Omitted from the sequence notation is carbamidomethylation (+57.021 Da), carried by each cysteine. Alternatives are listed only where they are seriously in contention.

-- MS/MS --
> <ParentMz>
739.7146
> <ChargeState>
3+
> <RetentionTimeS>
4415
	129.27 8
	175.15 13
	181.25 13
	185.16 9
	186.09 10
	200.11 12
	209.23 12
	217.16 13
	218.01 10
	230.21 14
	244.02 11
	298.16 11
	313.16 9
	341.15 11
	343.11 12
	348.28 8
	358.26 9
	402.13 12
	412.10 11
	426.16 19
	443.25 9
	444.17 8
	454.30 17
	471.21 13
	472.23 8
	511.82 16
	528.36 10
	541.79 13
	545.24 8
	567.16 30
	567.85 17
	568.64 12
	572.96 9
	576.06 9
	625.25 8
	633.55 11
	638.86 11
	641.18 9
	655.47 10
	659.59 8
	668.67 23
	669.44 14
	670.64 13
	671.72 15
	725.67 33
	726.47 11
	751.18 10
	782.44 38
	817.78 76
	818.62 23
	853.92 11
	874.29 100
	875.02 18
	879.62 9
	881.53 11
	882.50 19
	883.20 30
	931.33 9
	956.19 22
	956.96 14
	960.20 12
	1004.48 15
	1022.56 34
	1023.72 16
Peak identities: b2 (129.27), y1 (175.15), b3 (244.02), b4-NH3 (341.15), b4 (358.26), y3 (402.13), b5 (471.21), b6-NH3 (567.16), y10-NH3^2 (625.25), y10^2 (633.55), b7 (655.47), y11^2 (668.67), y12^2 (725.67), y14^2 (817.78), y15^2 (874.29), b9 (881.53), y8-H2O (1004.48), y8 (1022.56), y8 isotope (1023.72)
Best candidate: AGDNILALLADQPEHQEQVR (confidence 0.99)
Mass error: +1.5 ppm
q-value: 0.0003
Neutral mass: 2216.122 Da

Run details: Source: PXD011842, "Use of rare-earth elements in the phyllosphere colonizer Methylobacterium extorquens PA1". This sample is of Methylorubrum extorquens PA1 origin. Experimental condition: strain: PA1; material: bacterial cells. Proteins were digested with trypsin. Instrument = Orbitrap Fusion; fragmentation = HCD. Expect fragment mass errors of up to 0.5 m/z.